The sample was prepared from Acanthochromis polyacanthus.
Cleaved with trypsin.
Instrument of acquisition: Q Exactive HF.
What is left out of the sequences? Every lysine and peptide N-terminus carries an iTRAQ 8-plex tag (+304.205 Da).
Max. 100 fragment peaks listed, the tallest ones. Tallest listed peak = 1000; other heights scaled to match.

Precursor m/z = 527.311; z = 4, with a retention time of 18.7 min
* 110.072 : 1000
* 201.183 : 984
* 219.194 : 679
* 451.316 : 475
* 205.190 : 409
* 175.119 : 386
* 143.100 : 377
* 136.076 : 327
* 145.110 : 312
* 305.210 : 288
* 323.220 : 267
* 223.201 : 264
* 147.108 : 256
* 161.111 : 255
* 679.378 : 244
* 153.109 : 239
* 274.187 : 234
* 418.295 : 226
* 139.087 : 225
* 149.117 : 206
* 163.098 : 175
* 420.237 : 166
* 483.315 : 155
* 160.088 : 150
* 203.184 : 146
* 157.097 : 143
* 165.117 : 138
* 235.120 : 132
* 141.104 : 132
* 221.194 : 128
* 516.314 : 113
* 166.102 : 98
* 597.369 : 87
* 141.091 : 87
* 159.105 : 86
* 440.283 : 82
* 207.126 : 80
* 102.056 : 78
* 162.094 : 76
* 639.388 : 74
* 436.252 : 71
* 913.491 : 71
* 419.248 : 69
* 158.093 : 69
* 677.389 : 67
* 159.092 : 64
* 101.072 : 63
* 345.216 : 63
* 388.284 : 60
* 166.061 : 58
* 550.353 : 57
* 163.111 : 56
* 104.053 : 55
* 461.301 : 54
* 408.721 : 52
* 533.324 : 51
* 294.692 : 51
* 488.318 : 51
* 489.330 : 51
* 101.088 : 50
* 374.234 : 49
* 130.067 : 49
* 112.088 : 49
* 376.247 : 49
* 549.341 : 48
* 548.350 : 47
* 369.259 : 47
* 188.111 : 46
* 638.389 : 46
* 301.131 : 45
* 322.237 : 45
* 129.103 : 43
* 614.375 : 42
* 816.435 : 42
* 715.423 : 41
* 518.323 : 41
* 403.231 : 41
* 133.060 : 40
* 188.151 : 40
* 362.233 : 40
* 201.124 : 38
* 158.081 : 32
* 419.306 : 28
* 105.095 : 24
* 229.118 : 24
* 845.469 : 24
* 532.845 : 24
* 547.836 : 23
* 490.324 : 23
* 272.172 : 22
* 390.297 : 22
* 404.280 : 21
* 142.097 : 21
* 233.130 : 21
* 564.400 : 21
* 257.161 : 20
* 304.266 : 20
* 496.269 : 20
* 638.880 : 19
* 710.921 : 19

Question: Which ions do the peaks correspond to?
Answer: 175.119 y1, 274.187 y2, 403.231 y3, 516.314 y4, 679.378 y5, 816.435 y6, 408.721 y6²⁺, 913.491 y7, 420.237 b1, 533.324 b2, 483.315 b3²⁺, 532.845 b4²⁺, 597.369 b5²⁺, 158.093 y1-NH3, 257.161 y2-NH3, 102.056 imm(E), 110.072 imm(H), 112.088 imm(R-NH3), 136.076 imm(Y), 305.210 tag ion

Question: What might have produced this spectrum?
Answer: DLKVEPHYIEVR (prob. 99%)

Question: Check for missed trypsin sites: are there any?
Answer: The missed-cleavage count is 1, with no cut after K3.

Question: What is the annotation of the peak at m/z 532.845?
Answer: m/z 532.845 is due to b4²⁺, that is, the first 4 residues (DLKV), charge 2+.

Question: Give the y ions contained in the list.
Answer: y1, y2, y3, y4, y5, y6 and y7.